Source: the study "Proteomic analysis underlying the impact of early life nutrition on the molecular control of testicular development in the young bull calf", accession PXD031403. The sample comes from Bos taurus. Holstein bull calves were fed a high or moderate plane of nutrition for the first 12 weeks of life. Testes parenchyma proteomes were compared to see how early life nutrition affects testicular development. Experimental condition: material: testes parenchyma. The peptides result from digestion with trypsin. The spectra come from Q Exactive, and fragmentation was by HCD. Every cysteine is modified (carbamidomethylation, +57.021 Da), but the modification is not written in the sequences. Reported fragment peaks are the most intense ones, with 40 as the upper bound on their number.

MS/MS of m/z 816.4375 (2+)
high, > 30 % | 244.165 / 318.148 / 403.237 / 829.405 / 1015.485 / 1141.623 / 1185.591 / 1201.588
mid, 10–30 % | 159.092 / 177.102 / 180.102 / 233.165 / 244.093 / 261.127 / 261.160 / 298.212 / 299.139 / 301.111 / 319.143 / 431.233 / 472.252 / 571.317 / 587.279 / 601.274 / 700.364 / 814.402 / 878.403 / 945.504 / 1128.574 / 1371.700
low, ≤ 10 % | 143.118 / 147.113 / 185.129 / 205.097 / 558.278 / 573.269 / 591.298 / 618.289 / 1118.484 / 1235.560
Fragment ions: y9+ at 945.504, y11+ +PV at 1141.623, y11++ at 571.317, y13+ +TE at 1371.700, b2+ +FI at 261.160, a2+ at 233.165
Peptide matches:
1. FITEPVGEAEIGTLR, probability 0.60
Probably mixed in: GFNEGLWEIDNNPK, charge 2, m/z 816.89; its peaks: y1+ at 147.113, b2+ at 205.097, y2+ at 244.165, b3+ at 319.143, y4+ at 472.252, y5+ at 587.279, b6+ at 618.289, y6+ at 700.364, y7+ at 829.405, y8+ at 1015.485, y9+ at 1128.574, y10+ at 1185.591